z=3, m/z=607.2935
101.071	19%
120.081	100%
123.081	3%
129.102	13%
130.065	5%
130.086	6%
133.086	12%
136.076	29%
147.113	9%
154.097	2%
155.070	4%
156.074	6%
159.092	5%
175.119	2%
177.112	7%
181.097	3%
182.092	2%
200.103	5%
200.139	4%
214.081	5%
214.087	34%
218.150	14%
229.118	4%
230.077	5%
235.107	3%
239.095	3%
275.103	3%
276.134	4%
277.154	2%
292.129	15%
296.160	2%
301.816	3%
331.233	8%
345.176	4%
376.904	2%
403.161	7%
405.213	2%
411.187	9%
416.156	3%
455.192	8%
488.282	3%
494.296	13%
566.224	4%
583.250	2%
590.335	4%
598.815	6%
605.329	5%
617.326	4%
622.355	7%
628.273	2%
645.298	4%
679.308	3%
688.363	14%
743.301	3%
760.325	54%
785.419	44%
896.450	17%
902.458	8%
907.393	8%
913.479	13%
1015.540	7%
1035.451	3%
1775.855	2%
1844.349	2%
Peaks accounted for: imm(F) 120.081, b6 760.325, y6 785.419, imm(Y) 136.076, imm(Q) 101.071, y7-NH3 896.450, QY internal 292.129, y2 218.150, y7 913.479, y4 494.296, y1-H2O 129.102, y1 147.113, b7 907.393, YQY internal 455.192, y3 331.233, SEW internal 403.161, y5 622.355, y1-NH3 130.086, y5-NH3 605.329, ND internal 230.077, imm(W) 159.092, y2-H2O 200.139, b3 345.176, FQ internal 276.134, b5 645.298, b6-NH3 743.301, WND internal 416.156, b8 1035.451, QYI internal 405.213, b5-NH3 628.273, QYQY internal 583.250, YI internal 277.154
Matches:
* KSEWNDFQYQYIAK (confident, 99%)
Modifications: none | Elemental formula: C85H118N20O25 | Theoretical neutral mass: 1818.8577 Da | Mass error: +0.5 ppm | Backbone bonds with an ion: 10 of 13 | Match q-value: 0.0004 | Observed mass: 1818.859 Da | Order not fixed by the main ion series: K1-E3, W4-N5

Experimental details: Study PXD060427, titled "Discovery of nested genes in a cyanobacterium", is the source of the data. Origin (species): Synechocystis sp. PCC 6803. The study combined ribosome profiling and deep proteomics to identify nested genes in the cyanobacterium Synechocystis sp. PCC 6803. FLAG-tagged proteins, including nested-gene products and their host-gene products, with sfGFP-FLAG as control, were expressed from a rhamnose-inducible plasmid and subjected to anti-FLAG co-immunoprecipitation in triplicate. Experimental condition: strain: PCC 6803 wild type; material: cells; genotype: wild type carrying rhamnose-inducible FLAG-tagged protein plasmid; medium: CD medium, high-density cultivation; time: 24 h after rhamnose induction; extract: anti-FLAG co-immunoprecipitation eluate. The proteins were cleaved with trypsin. The data come from Q Exactive HF. Note that fragments of known charge are reported as if singly charged.